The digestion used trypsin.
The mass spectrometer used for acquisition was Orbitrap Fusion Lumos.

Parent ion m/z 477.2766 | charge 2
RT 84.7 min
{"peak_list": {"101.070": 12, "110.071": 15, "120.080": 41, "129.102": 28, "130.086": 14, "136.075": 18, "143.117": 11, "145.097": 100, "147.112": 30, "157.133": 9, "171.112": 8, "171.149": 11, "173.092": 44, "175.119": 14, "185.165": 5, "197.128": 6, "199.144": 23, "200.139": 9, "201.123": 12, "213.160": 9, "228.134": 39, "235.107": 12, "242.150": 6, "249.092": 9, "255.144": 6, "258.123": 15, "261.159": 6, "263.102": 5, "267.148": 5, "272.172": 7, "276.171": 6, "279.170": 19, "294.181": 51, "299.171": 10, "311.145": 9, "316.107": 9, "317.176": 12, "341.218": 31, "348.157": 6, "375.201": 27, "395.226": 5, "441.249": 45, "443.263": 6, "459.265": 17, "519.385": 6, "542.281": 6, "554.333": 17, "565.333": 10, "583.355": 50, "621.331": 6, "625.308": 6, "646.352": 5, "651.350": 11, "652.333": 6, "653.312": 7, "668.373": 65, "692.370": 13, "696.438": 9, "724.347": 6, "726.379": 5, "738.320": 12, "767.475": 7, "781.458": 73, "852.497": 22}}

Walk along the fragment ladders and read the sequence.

Precursor (2+) at m/z 477.2766: neutral mass 952.539 Da.

With water plus a proton (19.018) as the starting point, the y ladder from the C-terminus reads:
y1 147.112: +128.094 = K
y2 294.181: +147.069 = F
y3 441.249: +147.068 = F
y4 554.333: +113.084 = L/I
y5 668.373: +114.040 = N
y6 781.458: +113.085 = L/I
y7 852.497: +71.039 = A
Last y ion to MH+: 101.05 = T

The peptide matched here is TAINLFFK; its mass is calculated as 952.538 Da. Telling L from I takes more than these masses.

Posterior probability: 99%
Peak identities: y(1) = 147.112 | y(2) = 294.181 | y(3) = 441.249 | y(4) = 554.333 | y(5) = 668.373 | y(6) = 781.458 | y(7) = 852.497 | b(2) = 173.092 | y(1)-H2O = 129.102 | y(1)-NH3 = 130.086 | y(2)-H2O = 276.171 | y(5)-NH3 = 651.350 | a(2) = 145.097 | int(IN-CO) = 200.139 | int(IN) = 228.134 | int(LF) = 261.159 | int(AIN) = 299.171 | int(INL) = 341.218 | int(NLF) = 375.201 | F immonium = 120.080